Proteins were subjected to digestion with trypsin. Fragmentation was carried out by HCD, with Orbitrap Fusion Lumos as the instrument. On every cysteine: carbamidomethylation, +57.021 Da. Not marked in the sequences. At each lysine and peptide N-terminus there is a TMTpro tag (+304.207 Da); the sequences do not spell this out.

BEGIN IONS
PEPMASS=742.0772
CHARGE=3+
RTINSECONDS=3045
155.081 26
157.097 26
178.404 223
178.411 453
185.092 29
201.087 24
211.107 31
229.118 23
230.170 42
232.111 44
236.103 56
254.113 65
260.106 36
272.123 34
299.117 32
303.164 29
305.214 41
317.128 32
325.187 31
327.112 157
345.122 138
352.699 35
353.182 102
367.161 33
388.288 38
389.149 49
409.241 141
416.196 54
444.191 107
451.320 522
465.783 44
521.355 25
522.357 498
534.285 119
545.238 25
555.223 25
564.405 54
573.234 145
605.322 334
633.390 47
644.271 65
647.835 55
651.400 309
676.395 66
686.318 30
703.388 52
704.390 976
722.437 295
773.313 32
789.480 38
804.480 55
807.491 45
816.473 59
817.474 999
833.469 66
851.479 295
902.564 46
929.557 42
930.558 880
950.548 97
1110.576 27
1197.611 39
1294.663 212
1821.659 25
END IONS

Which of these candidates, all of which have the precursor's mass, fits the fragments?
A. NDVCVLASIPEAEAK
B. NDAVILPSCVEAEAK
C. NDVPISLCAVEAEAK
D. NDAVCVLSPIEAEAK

Answer: B, NDAVILPSCVEAEAK.

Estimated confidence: 99%
What each peak is:
m/z 817.474: b5
m/z 704.390: b4
m/z 930.558: b6
m/z 451.320: y1
m/z 522.357: y2
m/z 605.322: b3
m/z 651.400: y3
m/z 722.437: y4
m/z 851.479: y5
m/z 1294.663: y9
m/z 327.112: internal PSC-H2O
m/z 573.234: internal PSCVE
m/z 345.122: internal PSC
m/z 534.285: b2
m/z 444.191: internal PSCV
m/z 950.548: y6
m/z 833.469: y5-H2O
m/z 676.395: a4
m/z 644.271: internal PSCVEA
m/z 254.113: internal AEA-H2O
m/z 647.835: y9^2
m/z 389.149: internal CVE
m/z 633.390: y3-H2O
m/z 902.564: a6
m/z 232.111: internal CV-CO
m/z 305.214: tag ion
m/z 1197.611: y8
m/z 789.480: a5
m/z 260.106: internal CV
m/z 272.123: internal AEA
m/z 211.107: internal VE-H2O
m/z 185.092: internal PS
m/z 1110.576: y7
m/z 157.097: internal PS-CO
m/z 201.087: internal EA
m/z 229.118: internal VE